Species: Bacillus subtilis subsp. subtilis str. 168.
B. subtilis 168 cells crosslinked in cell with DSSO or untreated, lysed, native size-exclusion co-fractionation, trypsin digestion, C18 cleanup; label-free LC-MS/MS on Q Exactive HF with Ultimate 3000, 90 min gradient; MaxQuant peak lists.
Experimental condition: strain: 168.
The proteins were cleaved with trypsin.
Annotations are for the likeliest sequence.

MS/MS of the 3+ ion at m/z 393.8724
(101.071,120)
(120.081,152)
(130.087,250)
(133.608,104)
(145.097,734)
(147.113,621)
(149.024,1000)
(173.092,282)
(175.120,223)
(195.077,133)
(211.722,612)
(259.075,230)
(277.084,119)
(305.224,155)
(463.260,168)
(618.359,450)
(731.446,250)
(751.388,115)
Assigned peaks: 147.113 y1; 618.359 y5; 731.446 y6; 173.092 b2; 130.087 y1-NH3; 145.097 a2; 259.075 internal-EM[Oxidation]-H2O; 277.084 internal-EM[Oxidation]
Top candidate: TAEM[Oxidation]ISEVRK - highly likely, 90%
Modifications: oxidation on M4
Formula: C48H86N14O18S
Calculated mass: 1178.5965 Da
Precursor error: -1.0 ppm
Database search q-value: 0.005
Protein: 4-hydroxy-tetrahydrodipicolinate reductase (dapB, P42976)
Taxon: Bacillus subtilis
Observed mass: 1178.595 Da
Residues the ladder does not order: T1-A2, E3-M4, S6-R9